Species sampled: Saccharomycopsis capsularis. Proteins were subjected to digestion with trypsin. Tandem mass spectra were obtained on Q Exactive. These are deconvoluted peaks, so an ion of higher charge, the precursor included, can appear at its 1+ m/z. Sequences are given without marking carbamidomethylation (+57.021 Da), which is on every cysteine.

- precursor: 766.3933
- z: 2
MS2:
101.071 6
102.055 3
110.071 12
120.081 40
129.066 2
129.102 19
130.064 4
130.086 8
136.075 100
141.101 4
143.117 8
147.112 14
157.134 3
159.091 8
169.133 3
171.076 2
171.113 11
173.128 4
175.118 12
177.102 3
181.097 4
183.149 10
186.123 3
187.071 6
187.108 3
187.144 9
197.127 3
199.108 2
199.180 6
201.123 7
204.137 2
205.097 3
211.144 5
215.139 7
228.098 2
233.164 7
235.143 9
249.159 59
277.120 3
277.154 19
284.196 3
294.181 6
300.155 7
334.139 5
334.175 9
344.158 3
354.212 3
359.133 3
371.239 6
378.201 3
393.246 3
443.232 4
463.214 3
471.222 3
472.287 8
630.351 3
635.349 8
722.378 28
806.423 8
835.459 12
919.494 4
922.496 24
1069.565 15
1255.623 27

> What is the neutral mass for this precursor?
The neutral mass is 1530.772 Da, from (m/z − 1.00728) × 2.

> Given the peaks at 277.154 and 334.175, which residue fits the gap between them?
Gap 57.021: glycine (G), residue mass 57.021.

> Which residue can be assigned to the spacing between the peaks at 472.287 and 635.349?
The interval measures 163.062 and matches tyrosine (Y), residue mass 163.063.

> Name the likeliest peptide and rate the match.
YLGEFSLSYTPVR
Match confidence: 99%

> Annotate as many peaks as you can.
mz,ion
102.06,imm(E)
120.08,imm(F)
136.08,imm(Y)
143.12,internal-LG-CO
169.13,internal-PV-CO
171.11,internal-LG
173.13,internal-SL-CO
175.12,y1
181.10,internal-TP-H2O
187.07,internal-GE
197.13,internal-PV
199.11,internal-TP
201.12,internal-SL
249.16,a2
277.15,b2
300.16,internal-LGE
334.14,internal-GEF
334.18,b3
354.21,y3-NH3
371.24,y3
463.21,b4
472.29,y4
635.35,y5
722.38,y6
835.46,y7
922.50,y8
1069.57,y9
1255.62,y11

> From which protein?
Ribosomal 40S subunit protein S15 (DASC09_034360, A0AAV5QNA9, Saccharomycopsis crataegensis), residues 114 to 126.

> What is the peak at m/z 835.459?
The ion y7 gives the peak at m/z 835.459; it corresponds to the last 7 residues (LSYTPVR), charge 1+.

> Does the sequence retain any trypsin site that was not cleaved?
None.

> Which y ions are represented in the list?
y1, y3, y4, y5, y6, y7, y8, y9 and y11.